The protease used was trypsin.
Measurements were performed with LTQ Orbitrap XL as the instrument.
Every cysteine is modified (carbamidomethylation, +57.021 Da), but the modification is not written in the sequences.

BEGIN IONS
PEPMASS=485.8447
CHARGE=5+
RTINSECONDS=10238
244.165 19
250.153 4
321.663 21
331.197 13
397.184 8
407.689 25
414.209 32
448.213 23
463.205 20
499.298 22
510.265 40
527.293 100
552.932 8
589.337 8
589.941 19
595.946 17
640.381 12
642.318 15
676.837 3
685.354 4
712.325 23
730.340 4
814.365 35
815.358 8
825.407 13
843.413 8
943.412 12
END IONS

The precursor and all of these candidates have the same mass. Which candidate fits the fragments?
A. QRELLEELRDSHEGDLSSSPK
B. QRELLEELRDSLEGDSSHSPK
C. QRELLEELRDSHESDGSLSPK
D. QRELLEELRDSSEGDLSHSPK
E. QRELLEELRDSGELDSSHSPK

B, namely QRELLEELRDSLEGDSSHSPK. How many b and y ions does each candidate match? 8 for A, 13 for B, 8 for C, 8 for D and 10 for E.

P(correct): 0.99
Interpreted peaks:
  244.165 y2
  321.663 y6++
  331.197 y3
  397.184 b3-NH3
  407.689 y8++
  414.209 b3
  463.205 y9-H2O++
  499.298 a4
  510.265 b4-NH3
  527.293 b4
  552.932 y15+++
  595.946 y16+++
  640.381 b5
  642.318 y6
  676.837 b11-NH3++
  685.354 b11++
  814.365 y8
  943.412 y9